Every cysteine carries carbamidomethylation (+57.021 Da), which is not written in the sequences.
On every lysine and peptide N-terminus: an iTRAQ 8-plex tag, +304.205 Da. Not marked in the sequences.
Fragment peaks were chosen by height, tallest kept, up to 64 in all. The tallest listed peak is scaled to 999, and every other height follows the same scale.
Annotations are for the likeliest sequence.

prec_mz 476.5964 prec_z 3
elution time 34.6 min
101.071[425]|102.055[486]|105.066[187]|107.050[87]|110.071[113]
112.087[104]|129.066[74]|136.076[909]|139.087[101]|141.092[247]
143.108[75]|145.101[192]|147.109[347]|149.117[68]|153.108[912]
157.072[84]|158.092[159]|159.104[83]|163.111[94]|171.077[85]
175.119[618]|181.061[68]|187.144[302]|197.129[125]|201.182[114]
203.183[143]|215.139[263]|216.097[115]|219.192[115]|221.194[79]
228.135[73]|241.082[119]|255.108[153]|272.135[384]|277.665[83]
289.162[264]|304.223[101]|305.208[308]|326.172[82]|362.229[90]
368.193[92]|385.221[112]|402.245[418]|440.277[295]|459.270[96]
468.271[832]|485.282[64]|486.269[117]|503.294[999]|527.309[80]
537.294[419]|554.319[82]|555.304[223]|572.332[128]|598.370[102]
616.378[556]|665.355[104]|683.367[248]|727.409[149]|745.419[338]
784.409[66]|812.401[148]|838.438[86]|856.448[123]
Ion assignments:
* 101.071 = Imm-Q
* 102.055 = Imm-E
* 112.087 = Imm-R-NH3
* 136.076 = Imm-Y
* 158.092 = y1-NH3
* 175.119 = y1
* 187.144 = internal LT-CO
* 197.129 = internal LT-H2O
* 215.139 = internal LT
* 216.097 = internal SQ
* 228.135 = internal LN
* 272.135 = y2-NH3
* 289.162 = y2
* 385.221 = y3-NH3
* 402.245 = y3
* 440.277 = a1
* 468.271 = b1
* 485.282 = y4-H2O
* 486.269 = y4-NH3
* 503.294 = y4
* 527.309 = a2
* 537.294 = b2-H2O
* 555.304 = b2
* 598.370 = y5-H2O
* 616.378 = y5
* 665.355 = b3-H2O
* 683.367 = b3
* 727.409 = y6-H2O
* 745.419 = y6
* 784.409 = a4
* 812.401 = b4
* 856.448 = y7-NH3
Candidate: YSQELTLNR
How sure: confident
Could also be: n/a
Theoretical neutral mass: 1426.7723 Da
Explained intensity: 67%
Measured neutral mass: 1426.767 Da

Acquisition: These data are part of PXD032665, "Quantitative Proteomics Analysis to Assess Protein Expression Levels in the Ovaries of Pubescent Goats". The sample was obtained from Capra hircus. Sample details: strain: Anhui white goat; material: ovary; itraq mix: prepubertal and pubertal ovaries. Peptides were generated by digestion with trypsin. Which instrument? Q Exactive HF.